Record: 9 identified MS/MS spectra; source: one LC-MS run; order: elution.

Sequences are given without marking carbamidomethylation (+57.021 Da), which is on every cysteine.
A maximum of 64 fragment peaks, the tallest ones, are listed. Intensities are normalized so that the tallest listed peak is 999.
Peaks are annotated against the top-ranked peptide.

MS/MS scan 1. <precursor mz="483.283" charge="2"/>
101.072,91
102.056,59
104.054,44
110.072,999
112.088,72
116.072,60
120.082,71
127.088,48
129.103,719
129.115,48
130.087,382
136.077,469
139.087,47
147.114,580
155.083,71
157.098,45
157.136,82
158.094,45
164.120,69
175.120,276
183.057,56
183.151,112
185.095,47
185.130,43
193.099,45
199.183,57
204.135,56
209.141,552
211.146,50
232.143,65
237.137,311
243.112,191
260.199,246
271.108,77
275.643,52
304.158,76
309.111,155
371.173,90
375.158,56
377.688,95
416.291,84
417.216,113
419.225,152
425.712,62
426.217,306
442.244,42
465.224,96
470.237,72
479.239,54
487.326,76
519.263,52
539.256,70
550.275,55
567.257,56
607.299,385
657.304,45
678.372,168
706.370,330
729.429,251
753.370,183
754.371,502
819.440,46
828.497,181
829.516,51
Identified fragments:
147.114  y(1)
260.199  y(2)
416.291  y(4)
487.326  y(5)
729.429  y(7)
828.497  y(8)
237.137  b(2)
479.239  b(4)
550.275  b(5)
275.643  b(5)^2
607.299  b(6)
304.158  b(6)^2
706.370  b(7)
819.440  b(8)
129.103  y(1)-H2O
130.087  y(1)-NH3
209.141  a(2)
678.372  a(7)
157.098  GV internal
243.112  NQ internal
371.173  NQAG internal
101.072  imm Q
110.072  imm H
Best hit: HVNQAGVLK, confident, 99%
PTMs: none
Taxon: Bombyx mori

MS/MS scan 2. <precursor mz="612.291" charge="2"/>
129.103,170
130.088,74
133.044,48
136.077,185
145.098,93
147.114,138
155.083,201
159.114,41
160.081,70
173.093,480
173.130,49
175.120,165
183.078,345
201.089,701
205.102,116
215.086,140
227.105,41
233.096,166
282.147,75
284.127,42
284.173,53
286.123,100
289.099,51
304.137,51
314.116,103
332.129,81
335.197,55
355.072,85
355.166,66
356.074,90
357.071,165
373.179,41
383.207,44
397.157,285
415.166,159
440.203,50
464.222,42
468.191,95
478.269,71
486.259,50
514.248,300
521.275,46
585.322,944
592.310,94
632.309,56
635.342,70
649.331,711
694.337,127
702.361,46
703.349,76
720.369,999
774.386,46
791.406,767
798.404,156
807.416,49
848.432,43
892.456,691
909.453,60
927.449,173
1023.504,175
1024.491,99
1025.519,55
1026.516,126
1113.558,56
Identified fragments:
175.120  y(1)
478.269  y(4)
592.310  y(5)
649.331  y(6)
720.369  y(7)
791.406  y(8)
892.456  y(9)
1023.504  y(10)
201.089  b(2)
332.129  b(3)
632.309  y(6)-NH3
702.361  y(7)-H2O
703.349  y(7)-NH3
774.386  y(8)-NH3
183.078  b(2)-H2O
314.116  b(3)-H2O
415.166  b(4)-H2O
173.093  a(2)
304.137  a(3)
205.102  MT-CO internal
215.086  MT-H2O internal
233.096  MT internal
Best hit: EAMTAAGNTTTR, confident, 99%
PTMs: none

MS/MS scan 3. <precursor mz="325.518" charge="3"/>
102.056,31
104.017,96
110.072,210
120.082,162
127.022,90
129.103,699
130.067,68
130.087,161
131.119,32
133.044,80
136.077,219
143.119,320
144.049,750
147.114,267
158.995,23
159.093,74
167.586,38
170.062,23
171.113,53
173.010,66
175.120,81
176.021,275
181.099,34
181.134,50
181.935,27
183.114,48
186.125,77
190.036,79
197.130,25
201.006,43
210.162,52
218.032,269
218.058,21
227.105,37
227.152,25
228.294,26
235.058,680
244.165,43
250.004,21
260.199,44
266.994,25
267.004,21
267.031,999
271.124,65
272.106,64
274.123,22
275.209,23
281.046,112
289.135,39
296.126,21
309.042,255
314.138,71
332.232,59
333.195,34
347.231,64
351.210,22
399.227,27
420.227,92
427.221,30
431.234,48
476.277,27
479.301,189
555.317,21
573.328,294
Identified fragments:
147.114  y(1)
260.199  y(2)
347.231  y(3)
476.277  y(4)
573.328  y(5)
351.210  y(6)^2
431.234  y(7)^2
274.123  b(2)
129.103  y(1)-H2O
130.087  y(1)-NH3
555.317  y(5)-H2O
102.056  imm E
133.044  imm C(cam)
Best hit: LCKPESLK, fairly confident, 90%
PTMs: only the fixed ones

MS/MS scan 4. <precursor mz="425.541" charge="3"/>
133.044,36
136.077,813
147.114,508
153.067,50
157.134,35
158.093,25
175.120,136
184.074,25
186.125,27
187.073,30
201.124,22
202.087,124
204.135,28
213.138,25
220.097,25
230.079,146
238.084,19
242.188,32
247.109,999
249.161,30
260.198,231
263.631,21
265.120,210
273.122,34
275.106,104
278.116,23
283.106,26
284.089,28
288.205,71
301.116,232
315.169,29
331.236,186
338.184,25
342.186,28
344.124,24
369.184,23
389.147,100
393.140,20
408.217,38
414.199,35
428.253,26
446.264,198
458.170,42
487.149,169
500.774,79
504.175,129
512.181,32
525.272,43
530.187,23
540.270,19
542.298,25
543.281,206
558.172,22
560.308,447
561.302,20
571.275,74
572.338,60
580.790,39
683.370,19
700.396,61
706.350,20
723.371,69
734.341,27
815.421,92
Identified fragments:
175.120  y(1)
288.205  y(2)
213.138  y(3)^2
572.338  y(4)
700.396  y(5)
815.421  y(6)
408.217  y(6)^2
500.774  y(8)^2
580.790  y(9)^2
158.093  y(1)-NH3
683.370  y(5)-NH3
342.186  y(5)-NH3^2
133.044  imm C(cam)
Best hit: NCGKDQFHIR, fairly confident, 90%
PTMs: only the fixed ones

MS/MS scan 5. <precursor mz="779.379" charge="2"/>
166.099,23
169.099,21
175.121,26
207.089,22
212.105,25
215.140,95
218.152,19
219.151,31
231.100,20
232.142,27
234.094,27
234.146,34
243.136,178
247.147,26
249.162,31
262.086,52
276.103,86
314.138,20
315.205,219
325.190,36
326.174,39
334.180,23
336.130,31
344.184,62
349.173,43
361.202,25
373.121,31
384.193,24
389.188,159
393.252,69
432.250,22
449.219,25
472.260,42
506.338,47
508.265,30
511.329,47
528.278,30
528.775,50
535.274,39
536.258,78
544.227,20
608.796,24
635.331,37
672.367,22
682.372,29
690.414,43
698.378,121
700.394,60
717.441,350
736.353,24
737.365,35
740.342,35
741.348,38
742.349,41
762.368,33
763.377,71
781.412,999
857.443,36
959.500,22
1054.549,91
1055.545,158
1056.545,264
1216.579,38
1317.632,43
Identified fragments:
218.152  y(2)
315.205  y(3)
511.329  y(5)
1054.549  y(10)
243.136  b(2)
344.184  b(3)
326.174  b(3)-H2O
215.140  a(2)
Best hit: IETCPTGQCPVPAK, fairly confident, 90%
PTMs: only the fixed ones

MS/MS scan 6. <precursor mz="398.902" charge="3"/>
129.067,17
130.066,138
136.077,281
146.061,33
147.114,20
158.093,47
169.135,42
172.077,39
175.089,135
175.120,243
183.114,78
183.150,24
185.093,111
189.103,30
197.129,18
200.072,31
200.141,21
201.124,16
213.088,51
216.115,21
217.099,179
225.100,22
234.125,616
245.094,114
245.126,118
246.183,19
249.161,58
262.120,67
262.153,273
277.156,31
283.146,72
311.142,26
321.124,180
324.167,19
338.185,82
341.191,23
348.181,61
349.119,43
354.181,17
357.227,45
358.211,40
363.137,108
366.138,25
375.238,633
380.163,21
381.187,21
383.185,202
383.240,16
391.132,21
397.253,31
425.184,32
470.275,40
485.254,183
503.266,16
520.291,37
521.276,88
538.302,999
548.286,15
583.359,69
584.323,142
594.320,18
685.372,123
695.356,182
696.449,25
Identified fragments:
147.114  y(1)
246.183  y(2)
383.240  y(3)
470.275  y(4)
583.359  y(5)
696.449  y(6)
397.253  y(7)^2
200.141  a(2)
Best hit: QVSSPLLSHVK, fairly confident, 90%
PTMs: none

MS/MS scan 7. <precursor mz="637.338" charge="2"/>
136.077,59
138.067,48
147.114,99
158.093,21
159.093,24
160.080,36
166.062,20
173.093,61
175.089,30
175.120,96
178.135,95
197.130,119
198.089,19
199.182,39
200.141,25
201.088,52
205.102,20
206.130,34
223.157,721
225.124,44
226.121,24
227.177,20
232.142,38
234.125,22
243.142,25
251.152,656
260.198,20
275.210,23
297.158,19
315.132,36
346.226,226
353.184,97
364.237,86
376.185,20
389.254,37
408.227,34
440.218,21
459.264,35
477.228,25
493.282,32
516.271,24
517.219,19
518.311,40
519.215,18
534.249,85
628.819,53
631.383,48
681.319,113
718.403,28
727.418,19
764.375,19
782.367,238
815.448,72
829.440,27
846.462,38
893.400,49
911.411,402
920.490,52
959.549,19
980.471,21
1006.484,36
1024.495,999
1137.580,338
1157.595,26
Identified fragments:
147.114  y(1)
260.198  y(2)
718.403  y(6)
846.462  y(7)
959.549  y(8)
201.088  b(2)
315.132  b(3)
829.440  y(7)-NH3
173.093  a(2)
Best hit: AENLQDTELLK, fairly confident, 90%
PTMs: none
Taxon: Bombyx mori

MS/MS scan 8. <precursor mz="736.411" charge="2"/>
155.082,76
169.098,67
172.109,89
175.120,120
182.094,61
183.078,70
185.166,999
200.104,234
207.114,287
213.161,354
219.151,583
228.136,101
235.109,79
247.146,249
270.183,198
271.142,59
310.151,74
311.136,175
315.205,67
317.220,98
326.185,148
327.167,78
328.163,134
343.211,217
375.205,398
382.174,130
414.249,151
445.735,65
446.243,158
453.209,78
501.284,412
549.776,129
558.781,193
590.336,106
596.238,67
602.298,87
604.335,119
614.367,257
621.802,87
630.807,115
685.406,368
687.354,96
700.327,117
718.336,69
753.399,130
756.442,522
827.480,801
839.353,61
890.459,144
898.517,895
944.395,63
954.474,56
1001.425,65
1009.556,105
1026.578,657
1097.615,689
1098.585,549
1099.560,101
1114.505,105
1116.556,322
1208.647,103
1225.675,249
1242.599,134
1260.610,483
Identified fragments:
175.120  y(1)
343.211  y(3)
414.249  y(4)
501.284  y(5)
614.367  y(6)
685.406  y(7)
756.442  y(8)
827.480  y(9)
898.517  y(10)
1026.578  y(11)
1097.615  y(12)
1225.675  y(13)
247.146  b(2)
375.205  b(3)
446.243  b(4)
326.185  y(3)-NH3
1009.556  y(11)-NH3
604.335  y(13)-H2O^2
1208.647  b(13)-H2O
219.151  a(2)
169.098  AP internal
172.109  QA-CO internal
200.104  QA internal
228.136  VQ internal
271.142  AQA internal
327.167  SAPA internal
328.163  QAQ internal
Best hit: FVQAQAAAALSAPAR, confident, 99%
PTMs: none

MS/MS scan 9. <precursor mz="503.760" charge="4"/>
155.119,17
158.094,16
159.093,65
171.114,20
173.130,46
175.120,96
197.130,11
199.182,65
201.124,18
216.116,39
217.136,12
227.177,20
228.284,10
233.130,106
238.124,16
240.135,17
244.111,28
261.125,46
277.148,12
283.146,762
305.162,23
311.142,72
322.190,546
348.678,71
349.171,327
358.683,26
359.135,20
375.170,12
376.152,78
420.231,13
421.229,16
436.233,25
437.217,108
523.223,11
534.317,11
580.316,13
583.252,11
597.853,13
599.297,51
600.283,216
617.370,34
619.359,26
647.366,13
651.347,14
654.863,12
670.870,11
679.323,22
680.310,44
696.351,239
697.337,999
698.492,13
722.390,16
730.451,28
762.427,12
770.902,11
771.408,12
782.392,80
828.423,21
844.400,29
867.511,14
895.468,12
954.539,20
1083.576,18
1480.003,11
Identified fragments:
175.120  y(1)
617.370  y(5)
730.451  y(6)
867.511  y(7)
954.539  y(8)
1083.576  y(9)
670.870  y(11)^2
770.902  y(13)^2
828.423  y(14)^2
171.114  b(2)
158.094  y(1)-NH3
159.093  imm W
771.408  y(13)^2+i
Best hit: LGWDAEEKESHLDTLLR, fairly confident, 90%
PTMs: none
Taxon: Bombyx mori

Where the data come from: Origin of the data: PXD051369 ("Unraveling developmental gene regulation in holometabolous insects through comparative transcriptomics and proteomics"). organism=Bombyx mori. Conditions of this sample: material: whole animal; time: egg, freshly laid (white); stage: egg. Digestion: trypsin. The mass spectrometer used was Orbitrap Exploris 480, with HCD as the fragmentation method.